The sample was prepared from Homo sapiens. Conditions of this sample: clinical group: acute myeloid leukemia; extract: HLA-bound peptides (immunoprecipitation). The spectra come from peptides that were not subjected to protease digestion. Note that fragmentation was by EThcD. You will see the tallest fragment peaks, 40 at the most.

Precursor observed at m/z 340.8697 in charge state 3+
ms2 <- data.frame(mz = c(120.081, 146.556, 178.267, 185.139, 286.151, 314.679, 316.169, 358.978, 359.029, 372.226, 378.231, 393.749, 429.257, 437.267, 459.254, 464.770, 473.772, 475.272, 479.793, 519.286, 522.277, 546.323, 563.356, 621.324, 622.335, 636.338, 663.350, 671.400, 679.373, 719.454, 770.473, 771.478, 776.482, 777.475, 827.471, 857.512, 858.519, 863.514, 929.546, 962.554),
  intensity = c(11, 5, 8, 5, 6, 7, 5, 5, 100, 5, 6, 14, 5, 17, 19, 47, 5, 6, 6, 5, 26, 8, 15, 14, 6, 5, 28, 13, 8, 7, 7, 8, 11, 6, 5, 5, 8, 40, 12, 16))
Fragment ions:
475.272: y(4)
393.749: y(7)++ +VLV
437.267: y(8)++ +S
459.254: z(4)
671.400: z(6) +LV
770.473: z(7) +V
857.512: z(8) +S
429.257: z(8)++
546.323: b(5)
563.356: c(5)
719.454: c(6) +R
776.482: c(7) +G
863.514: c(8) +S
771.478: z(7)+H
858.519: z(8)+H
316.169: b(3)-H2O
120.081: immonium F
Best match: FSVLVRGSR, 0.99
Modified residues: none; Explained intensity: 37%; Bonds covered: 7 of 8; Protein: 18S rRNA (guanine-N(7))-methyltransferase (BUD23, O43709); Neutral mass: 1019.587 Da